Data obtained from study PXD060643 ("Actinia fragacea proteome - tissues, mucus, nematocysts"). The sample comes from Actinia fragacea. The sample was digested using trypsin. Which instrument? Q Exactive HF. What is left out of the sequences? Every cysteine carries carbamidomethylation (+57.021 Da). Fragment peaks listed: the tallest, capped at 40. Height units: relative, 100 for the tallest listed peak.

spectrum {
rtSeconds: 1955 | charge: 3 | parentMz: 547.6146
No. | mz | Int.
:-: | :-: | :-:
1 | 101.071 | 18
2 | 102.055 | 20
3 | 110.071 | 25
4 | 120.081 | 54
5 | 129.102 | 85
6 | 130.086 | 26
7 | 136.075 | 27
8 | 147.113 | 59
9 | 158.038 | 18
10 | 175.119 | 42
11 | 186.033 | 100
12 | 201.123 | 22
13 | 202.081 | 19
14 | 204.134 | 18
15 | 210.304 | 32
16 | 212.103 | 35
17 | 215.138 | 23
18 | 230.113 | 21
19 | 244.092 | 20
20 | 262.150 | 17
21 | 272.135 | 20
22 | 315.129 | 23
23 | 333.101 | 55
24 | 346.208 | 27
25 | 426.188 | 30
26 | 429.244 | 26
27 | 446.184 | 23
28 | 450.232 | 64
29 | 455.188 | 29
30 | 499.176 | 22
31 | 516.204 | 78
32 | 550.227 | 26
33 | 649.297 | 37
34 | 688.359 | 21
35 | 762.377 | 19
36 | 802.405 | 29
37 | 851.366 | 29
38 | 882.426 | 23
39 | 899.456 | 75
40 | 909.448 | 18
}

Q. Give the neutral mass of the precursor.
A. In daltons, 1639.822, from (m/z − 1.00728) × 3.

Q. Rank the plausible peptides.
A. NSDQAILPNNEVAQK, 0.99

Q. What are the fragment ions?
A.
y1-H2O: 129.102
b5: 516.204
y8: 899.456
y8 2+: 450.232
y1: 147.113
y7: 802.405
int PNNE: 455.188
y3: 346.208
y1-NH3: 130.086
y8-NH3: 882.426
int DQA: 315.129
b5-NH3: 499.176
y6: 688.359
E immonium: 102.055
b2: 202.081
Q immonium: 101.071

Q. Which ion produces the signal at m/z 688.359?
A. For m/z 688.359, the assignment is y6: the last 6 residues (NEVAQK), charge 1+.

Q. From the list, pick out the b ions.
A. b2 and b5.